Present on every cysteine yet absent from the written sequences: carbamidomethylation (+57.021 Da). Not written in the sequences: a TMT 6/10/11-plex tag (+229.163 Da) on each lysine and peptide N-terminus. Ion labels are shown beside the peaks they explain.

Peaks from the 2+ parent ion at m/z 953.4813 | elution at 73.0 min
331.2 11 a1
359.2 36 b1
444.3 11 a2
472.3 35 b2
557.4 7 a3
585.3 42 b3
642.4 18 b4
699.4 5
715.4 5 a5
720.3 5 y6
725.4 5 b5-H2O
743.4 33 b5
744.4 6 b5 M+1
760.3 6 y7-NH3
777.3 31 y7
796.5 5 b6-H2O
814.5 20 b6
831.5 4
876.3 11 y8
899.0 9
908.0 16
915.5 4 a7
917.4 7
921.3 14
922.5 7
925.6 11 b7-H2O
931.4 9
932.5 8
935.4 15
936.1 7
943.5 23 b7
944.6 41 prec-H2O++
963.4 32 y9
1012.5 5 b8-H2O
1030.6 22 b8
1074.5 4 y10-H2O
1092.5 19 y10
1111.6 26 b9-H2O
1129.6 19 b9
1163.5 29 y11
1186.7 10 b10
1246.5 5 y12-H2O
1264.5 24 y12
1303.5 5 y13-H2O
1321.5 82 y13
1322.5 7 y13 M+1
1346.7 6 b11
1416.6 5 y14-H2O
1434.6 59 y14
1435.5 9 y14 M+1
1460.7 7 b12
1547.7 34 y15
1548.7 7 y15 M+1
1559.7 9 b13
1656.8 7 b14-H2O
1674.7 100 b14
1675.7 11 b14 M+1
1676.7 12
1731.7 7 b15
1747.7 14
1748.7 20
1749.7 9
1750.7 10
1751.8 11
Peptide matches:
* EILGTAQ(deam)SVGCNVDGR	99%
Formula: C75[13C]4H133N22[15N]O29S
Theoretical neutral mass: 1904.9465 Da
Precursor error: +0.8 ppm
Share of listed intensity explained: 84%
Cleavages seen: 15 of 15
Protein's organism: Homo sapiens
Observed mass: 1904.948 Da
Residues whose order the peaks leave open: none

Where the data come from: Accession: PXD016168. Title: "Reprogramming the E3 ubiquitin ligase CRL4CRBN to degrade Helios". Origin (species): Homo sapiens. Sample conditions: run type: fraction series; strain: Jurkat; material: cells; health: T-cell acute lymphoblastic leukemia cell line; time: 4 hours; tmt channels: vehicle (DMSO) x3, ALV1 1 µM, ALV2 1 µM; fraction: 6. Enzyme used for proteolysis: trypsin. For these measurements the instrument was Orbitrap Fusion Lumos and fragmentation was done by CID. Fragment tolerance: 0.5 m/z.